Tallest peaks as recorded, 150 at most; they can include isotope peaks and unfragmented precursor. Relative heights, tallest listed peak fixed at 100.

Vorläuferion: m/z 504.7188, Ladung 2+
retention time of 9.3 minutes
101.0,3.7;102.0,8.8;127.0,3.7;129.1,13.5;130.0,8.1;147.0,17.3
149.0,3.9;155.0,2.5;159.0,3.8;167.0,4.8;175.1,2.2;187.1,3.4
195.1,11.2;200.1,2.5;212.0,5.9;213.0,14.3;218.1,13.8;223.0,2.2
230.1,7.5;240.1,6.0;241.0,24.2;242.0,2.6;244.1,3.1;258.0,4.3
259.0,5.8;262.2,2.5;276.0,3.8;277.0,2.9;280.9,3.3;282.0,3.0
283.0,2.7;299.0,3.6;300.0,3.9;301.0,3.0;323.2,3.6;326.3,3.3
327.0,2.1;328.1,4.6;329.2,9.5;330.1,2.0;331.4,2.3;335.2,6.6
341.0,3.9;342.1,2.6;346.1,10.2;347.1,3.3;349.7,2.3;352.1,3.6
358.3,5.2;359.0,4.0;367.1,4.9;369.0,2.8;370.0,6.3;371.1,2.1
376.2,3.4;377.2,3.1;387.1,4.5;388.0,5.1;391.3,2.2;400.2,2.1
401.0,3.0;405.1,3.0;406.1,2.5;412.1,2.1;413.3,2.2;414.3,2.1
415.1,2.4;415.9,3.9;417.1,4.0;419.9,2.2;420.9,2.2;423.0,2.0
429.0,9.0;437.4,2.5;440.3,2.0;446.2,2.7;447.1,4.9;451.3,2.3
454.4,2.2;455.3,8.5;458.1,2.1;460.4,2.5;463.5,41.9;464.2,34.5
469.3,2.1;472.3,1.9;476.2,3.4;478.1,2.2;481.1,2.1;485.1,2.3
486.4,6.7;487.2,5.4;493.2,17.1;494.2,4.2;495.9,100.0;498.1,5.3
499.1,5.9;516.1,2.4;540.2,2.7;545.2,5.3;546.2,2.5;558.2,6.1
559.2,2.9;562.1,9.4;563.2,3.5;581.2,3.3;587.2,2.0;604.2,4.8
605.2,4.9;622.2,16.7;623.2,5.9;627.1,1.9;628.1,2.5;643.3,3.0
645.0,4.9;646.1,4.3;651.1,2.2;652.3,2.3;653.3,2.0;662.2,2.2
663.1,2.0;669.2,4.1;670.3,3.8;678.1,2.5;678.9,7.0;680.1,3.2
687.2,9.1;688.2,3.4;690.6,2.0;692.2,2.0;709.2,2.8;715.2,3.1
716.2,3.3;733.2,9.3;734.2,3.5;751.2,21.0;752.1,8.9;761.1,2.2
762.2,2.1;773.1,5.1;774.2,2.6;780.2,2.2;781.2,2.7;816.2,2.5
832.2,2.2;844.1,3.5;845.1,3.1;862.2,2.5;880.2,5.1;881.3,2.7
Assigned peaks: {"147.0": "y1", "218.1": "y2", "346.1": "y3", "493.2": "y4", "622.2": "y5", "751.2": "y6", "258.0": "b2", "387.1": "b3", "516.1": "b4", "129.1": "y1-H2O", "329.2": "y3-NH3", "604.2": "y5-H2O", "733.2": "y6-H2O", "240.1": "b2-H2O", "241.0": "b2-NH3", "370.0": "b3-NH3", "498.1": "b4-H2O", "499.1": "b4-NH3", "101.0": "a1", "230.1": "a2", "495.9": "p-H2O²⁺", "371.1": "b3-NH3 iso1", "494.2": "y4 iso1", "623.2": "y5 iso1", "752.1": "y6 iso1"}
Peptide matches: {"QEEEM[Oxidation]QAK": "secure"}
Modified residues: oxidation on M5
Elemental formula: C39H65N11O18S
Precursor error: +0.1 ppm
Bonds covered: 6 of 7
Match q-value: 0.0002
Protein's organism: Homo sapiens
Neutral mass: 1007.423 Da
Order taken from the database: Q1-E2

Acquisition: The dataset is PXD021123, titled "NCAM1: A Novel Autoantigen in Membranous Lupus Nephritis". The sample was sourced from Homo sapiens. Sample details: material: frozen kidney biopsy tissue; extract: IgG co-immunoprecipitation (protein G beads). Protease used: trypsin. The experiment used Orbitrap Fusion Lumos as its mass spectrometer. Fragments were measured at unit resolution, so match them within 0.5 m/z.